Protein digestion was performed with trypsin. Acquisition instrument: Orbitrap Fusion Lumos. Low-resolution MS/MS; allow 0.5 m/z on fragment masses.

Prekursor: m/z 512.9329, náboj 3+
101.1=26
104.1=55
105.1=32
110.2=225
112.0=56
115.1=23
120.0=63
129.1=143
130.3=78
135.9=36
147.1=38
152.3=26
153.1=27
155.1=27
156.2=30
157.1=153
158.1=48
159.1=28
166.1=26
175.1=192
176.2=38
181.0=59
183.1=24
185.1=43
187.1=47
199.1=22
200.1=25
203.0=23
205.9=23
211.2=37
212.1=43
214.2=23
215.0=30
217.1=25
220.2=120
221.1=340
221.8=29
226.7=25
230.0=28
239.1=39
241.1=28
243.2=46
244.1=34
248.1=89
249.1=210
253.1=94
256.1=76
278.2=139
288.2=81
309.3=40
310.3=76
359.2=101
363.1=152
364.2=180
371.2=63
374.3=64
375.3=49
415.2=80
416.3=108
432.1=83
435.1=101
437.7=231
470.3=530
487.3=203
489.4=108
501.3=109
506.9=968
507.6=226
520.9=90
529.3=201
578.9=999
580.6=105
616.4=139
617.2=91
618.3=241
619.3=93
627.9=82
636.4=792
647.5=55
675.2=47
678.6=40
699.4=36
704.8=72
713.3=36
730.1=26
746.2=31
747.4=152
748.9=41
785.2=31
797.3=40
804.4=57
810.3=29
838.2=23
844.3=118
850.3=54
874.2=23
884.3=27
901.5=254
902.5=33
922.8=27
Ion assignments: [(175.1, "y(1)"), (288.2, "y(2)"), (359.2, "y(3)"), (487.3, "y(4)"), (618.3, "y(5)"), (804.4, "y(6)"), (901.5, "y(7)"), (529.3, "y(8)²⁺"), (578.9, "y(9)²⁺"), (157.1, "y(1)-H2O"), (248.1, "b(2)-H2O"), (249.1, "b(2)-NH3"), (363.1, "b(3)-H2O"), (364.2, "b(3)-NH3"), (616.4, "b(10)-H2O²⁺"), (101.1, "a(1)"), (470.3, "y(11)³⁺ or y(4)-NH3"), (636.4, "y(10)²⁺ or b(5)"), (506.9, "parent-H2O³⁺"), (104.1, "imm(M)"), (110.2, "imm(H)")]
First choice: QHDVRPWMQALR
Confidence: near certain
Formula: C67H105N23O17S
Precursor mass error: -0.7 ppm
Matched intensity: 54%
Bond coverage: 9 of 11
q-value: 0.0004
Order taken from the database: Q1-D3